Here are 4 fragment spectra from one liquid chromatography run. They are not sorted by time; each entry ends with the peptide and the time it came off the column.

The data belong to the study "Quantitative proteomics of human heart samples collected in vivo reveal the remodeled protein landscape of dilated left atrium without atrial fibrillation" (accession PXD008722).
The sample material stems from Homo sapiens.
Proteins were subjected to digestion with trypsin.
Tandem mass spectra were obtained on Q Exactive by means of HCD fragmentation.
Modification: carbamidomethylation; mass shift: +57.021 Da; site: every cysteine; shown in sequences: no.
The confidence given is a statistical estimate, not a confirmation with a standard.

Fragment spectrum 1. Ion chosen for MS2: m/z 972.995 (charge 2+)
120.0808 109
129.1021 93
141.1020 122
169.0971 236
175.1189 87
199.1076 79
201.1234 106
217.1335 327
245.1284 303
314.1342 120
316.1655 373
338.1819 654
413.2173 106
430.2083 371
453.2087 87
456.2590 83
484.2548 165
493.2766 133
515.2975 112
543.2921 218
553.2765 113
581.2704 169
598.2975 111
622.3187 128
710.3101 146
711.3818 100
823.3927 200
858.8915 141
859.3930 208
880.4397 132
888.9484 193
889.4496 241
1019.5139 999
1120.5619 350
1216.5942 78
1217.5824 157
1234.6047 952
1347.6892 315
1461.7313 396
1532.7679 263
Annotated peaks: y1 (175.1189); y2 (338.1819); y3 (453.2087); y5 (710.3101); y6 (823.3927); y8 (1019.5139); y9 (1120.5619); y10 (1234.6047); y11 (1347.6892); y12 (1461.7313); y13 (1532.7679); y15²⁺ (888.9484); b2 (169.0971); b4 (413.2173); b5 (484.2548); b6 (598.2975); b7 (711.3818); y10-H2O (1216.5942); y10-NH3 (1217.5824); y15-NH3²⁺ (880.4397); b6-NH3 (581.2704); a2 (141.1020); a5 (456.2590); TP internal (199.1076); PF-CO internal (217.1335); PF internal (245.1284); APF internal (316.1655); PFAN internal (430.2083); PFANI internal (543.2921); immonium F (120.0808); y15²⁺ M+1 (889.4496)
Peptide: PAPFANINTPVLQEDYR - 99%
Elution time: 52.1 minutes

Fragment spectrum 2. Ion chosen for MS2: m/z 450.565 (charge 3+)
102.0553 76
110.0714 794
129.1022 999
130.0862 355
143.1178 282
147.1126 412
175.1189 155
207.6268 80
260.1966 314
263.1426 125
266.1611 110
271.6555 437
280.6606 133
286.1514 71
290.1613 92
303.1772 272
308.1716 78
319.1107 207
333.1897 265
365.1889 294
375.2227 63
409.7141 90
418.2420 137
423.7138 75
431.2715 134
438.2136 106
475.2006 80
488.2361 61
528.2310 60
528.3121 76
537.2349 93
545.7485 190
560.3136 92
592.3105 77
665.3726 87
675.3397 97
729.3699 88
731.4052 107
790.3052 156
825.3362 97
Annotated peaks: y1 (147.1126); y2 (260.1966); y3 (375.2227); b2 (266.1611); b7²⁺ (423.7138); b8²⁺ (488.2361); b9²⁺ (545.7485); y1-H2O (129.1022); y1-NH3 (130.0862); b9-NH3²⁺ (537.2349); precursor²⁺ (675.3397); immonium E (102.0553); immonium H (110.0714)
Peptide: HKTDLNHEN(deam)LK - 99%
Elution time: 7.3 minutes

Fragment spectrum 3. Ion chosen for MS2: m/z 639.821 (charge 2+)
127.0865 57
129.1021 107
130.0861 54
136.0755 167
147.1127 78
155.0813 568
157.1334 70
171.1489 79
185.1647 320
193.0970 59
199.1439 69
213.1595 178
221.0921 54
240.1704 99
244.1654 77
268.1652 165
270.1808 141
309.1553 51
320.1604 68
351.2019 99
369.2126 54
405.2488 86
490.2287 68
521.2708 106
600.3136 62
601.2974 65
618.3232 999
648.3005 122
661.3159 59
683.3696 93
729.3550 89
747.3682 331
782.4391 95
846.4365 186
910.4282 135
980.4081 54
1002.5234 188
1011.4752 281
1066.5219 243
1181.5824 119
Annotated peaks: y1 (147.1127); y4 (521.2708); y5 (618.3232); y6 (747.3682); y7 (910.4282); y8 (1011.4752); y10 (1181.5824); b2 (155.0813); b3 (268.1652); b4 (369.2126); b6 (661.3159); y1-H2O (129.1021); y1-NH3 (130.0861); y5-NH3 (601.2974); y6-H2O (729.3550); b4-H2O (351.2019); a2 (127.0865); a3 (240.1704); PPN internal (309.1553); immonium Y (136.0755)
Peptide: PGITYEPPNYK - 99%
Elution time: 30.5 minutes

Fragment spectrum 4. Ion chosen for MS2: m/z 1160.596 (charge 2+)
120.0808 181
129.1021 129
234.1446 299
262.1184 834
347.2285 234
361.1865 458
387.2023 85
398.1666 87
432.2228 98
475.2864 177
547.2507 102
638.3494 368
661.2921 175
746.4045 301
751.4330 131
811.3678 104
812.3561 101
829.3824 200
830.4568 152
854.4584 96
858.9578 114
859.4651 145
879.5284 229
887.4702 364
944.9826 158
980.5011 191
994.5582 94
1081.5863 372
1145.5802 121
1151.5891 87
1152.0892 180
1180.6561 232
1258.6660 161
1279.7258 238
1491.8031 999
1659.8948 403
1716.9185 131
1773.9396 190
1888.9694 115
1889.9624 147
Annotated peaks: y2 (234.1446); y3 (347.2285); y4 (475.2864); y5 (638.3494); y6 (751.4330); y7 (879.5284); y8 (994.5582); y9 (1081.5863); y10 (1180.6561); y11 (1279.7258); y13 (1491.8031); y13²⁺ (746.4045); y15 (1659.8948); y15²⁺ (830.4568); y16 (1716.9185); y16²⁺ (858.9578); y17 (1773.9396); y17²⁺ (887.4702); y18 (1888.9694); y18²⁺ (944.9826); y19²⁺ (980.5011); b2 (262.1184); b3 (361.1865); b4 (432.2228); b5 (547.2507); b7 (661.2921); b9 (829.3824); y1-H2O (129.1021); b9-H2O (811.3678); b9-NH3 (812.3561); precursor-H2O²⁺ (1151.5891); precursor-NH3²⁺ (1152.0892); immonium F (120.0808); y16²⁺ M+1 (859.4651); y18 M+1 (1889.9624)
Peptide: FNVAN(deam)GGPAPDVVSDKIYQISK - 99%
Elution time: 50.2 minutes